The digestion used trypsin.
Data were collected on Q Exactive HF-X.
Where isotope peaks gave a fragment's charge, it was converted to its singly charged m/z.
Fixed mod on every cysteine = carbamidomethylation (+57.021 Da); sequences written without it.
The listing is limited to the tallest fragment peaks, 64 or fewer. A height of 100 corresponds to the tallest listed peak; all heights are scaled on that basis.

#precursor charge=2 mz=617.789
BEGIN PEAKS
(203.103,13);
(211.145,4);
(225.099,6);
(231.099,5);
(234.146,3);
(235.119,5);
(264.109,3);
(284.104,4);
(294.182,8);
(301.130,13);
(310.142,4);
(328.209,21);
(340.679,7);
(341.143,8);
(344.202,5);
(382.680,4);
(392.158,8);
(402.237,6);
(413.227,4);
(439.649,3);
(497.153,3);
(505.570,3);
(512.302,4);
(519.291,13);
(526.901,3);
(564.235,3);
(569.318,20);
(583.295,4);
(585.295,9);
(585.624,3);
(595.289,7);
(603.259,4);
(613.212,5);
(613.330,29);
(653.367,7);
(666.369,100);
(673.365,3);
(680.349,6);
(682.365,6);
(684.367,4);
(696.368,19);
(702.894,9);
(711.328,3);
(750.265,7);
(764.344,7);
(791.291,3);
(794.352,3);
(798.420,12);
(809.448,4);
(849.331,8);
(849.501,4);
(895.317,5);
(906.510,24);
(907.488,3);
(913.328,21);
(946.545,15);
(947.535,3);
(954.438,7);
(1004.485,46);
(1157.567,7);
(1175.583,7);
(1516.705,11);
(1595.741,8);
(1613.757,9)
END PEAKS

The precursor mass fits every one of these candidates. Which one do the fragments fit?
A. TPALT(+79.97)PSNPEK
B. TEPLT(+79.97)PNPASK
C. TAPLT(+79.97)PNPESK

Final answer: B, TEPLT(+79.97)PNPASK.

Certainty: high, 99%
Matched peaks: 203.103 is a2, 231.099 is b2, 234.146 is y2, 310.142 is b3-H2O, 392.158 is int(PLT(+79.97)), 402.237 is y4, 603.259 is int(PLT(+79.97)PN), 613.330 is y6, 696.368 is y7-H3PO4, 794.352 is y7, 809.448 is y8-H3PO4, 906.510 is y9-H3PO4, 1004.485 is y9